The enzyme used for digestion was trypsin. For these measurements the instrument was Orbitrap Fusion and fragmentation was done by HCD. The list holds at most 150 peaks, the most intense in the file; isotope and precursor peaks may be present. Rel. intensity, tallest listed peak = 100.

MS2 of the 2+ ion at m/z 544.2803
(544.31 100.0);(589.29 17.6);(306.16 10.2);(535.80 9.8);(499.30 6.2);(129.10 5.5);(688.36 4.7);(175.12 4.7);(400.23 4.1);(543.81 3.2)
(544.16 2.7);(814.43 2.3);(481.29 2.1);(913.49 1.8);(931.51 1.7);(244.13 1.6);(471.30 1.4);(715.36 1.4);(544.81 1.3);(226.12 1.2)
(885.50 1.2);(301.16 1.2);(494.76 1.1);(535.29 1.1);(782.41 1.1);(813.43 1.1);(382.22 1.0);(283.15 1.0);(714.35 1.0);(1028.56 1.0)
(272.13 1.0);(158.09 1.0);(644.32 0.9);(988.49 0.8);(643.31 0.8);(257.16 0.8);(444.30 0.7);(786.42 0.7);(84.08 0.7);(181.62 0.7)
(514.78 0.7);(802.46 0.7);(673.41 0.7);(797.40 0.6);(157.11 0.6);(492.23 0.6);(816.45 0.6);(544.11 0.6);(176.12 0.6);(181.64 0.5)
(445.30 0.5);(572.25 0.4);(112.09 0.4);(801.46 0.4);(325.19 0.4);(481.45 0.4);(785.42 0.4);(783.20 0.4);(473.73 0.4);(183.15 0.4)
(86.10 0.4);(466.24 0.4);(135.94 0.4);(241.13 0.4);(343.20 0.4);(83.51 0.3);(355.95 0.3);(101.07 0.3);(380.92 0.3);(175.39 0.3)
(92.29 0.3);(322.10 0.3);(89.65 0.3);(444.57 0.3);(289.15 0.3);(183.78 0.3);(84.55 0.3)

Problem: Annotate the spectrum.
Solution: 175.12 [y1 +R]; 306.16 [y2 +M]; 492.23 [y4 +AD]; 589.29 [y5 +P]; 688.36 [y6 +V]; 816.45 [y7 +K]; 466.24 [y8²⁺ +D]; 988.49 [y9 +G]; 494.76 [y9²⁺]; 272.13 [b3 +VGD]; 400.23 [b4 +K]; 499.30 [b5 +V]; 782.41 [b8 +PAD]; 157.11 [y1-H2O]; 158.09 [y1-NH3]; 572.25 [y5-NH3]; 382.22 [b4-H2O]; 481.29 [b5-H2O]; 325.19 [b7-H2O²⁺]; 129.10 [a2]; 244.13 [a3]; 471.30 [a5]; 535.29 [precursor-H2O²⁺]; 301.16 [int GDK]; 343.20 [int DKV]; 84.08 [K-NH3 immonium]; 112.09 [R-NH3 immonium]; 176.12 [y1 M+1]

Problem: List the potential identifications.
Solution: VGDKVPADMR
Conf.: 99%